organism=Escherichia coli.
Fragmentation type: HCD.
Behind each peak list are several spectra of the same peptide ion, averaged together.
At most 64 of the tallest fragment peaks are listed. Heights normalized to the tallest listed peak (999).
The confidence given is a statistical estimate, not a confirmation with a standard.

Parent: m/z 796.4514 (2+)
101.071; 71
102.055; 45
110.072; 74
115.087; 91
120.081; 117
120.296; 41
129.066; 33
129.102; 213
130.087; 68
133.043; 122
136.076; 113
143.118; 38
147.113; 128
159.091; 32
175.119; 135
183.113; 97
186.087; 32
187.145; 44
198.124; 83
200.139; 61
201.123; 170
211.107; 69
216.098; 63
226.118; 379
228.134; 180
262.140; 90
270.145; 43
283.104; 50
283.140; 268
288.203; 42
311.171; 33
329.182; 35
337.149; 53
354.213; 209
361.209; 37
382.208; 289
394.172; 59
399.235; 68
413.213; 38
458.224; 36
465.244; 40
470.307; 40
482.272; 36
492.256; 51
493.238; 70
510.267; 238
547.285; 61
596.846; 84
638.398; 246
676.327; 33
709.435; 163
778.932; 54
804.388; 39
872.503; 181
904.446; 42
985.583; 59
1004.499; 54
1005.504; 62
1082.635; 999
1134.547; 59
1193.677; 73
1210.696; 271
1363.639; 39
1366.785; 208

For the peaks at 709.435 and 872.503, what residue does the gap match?
The interval measures 163.068 and matches tyrosine (Y), residue mass 163.063.

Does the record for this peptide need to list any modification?
No.

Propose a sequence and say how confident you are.
PQGVQPIYAPAPVVR 99%

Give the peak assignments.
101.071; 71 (imm. Q)
102.055; 45 (n/a)
110.072; 74 (n/a)
115.087; 91 (n/a)
120.081; 117 (n/a)
120.296; 41 (n/a)
129.066; 33 (n/a)
129.102; 213 (n/a)
130.087; 68 (n/a)
133.043; 122 (n/a)
136.076; 113 (imm. Y)
143.118; 38 (n/a)
147.113; 128 (n/a)
159.091; 32 (n/a)
175.119; 135 (y1)
183.113; 97 (n/a)
186.087; 32 (internal QG)
187.145; 44 (n/a)
198.124; 83 (a2)
200.139; 61 (internal VQ-CO)
201.123; 170 (n/a)
211.107; 69 (n/a)
216.098; 63 (n/a)
226.118; 379 (b2)
228.134; 180 (internal VQ)
262.140; 90 (n/a)
270.145; 43 (n/a)
283.104; 50 (n/a)
283.140; 268 (b3)
288.203; 42 (n/a)
311.171; 33 (n/a)
329.182; 35 (n/a)
337.149; 53 (n/a)
354.213; 209 (a4)
361.209; 37 (n/a)
382.208; 289 (b4)
394.172; 59 (n/a)
399.235; 68 (n/a)
413.213; 38 (internal QGVQ)
458.224; 36 (n/a)
465.244; 40 (n/a)
470.307; 40 (y4)
482.272; 36 (a5)
492.256; 51 (b5-H2O)
493.238; 70 (b5-NH3)
510.267; 238 (b5)
547.285; 61 (n/a)
596.846; 84 (n/a)
638.398; 246 (y6)
676.327; 33 (n/a)
709.435; 163 (y7)
778.932; 54 (n/a)
804.388; 39 (n/a)
872.503; 181 (y8)
904.446; 42 (n/a)
985.583; 59 (y9)
1004.499; 54 (n/a)
1005.504; 62 (n/a)
1082.635; 999 (y10)
1134.547; 59 (n/a)
1193.677; 73 (y11-NH3)
1210.696; 271 (y11)
1363.639; 39 (n/a)
1366.785; 208 (y13)

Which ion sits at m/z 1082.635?
Assignment for m/z 1082.635: y10, i.e. the last 10 residues (PIYAPAPVVR), charge 1+.

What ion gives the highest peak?
m/z 1082.635 = y10; the last 10 residues (PIYAPAPVVR), charge 1+.

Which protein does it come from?
Glycine betaine-binding protein YehZ (yehZ, P33362), residues 236 to 250.

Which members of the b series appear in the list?
b2, b3, b4 and b5.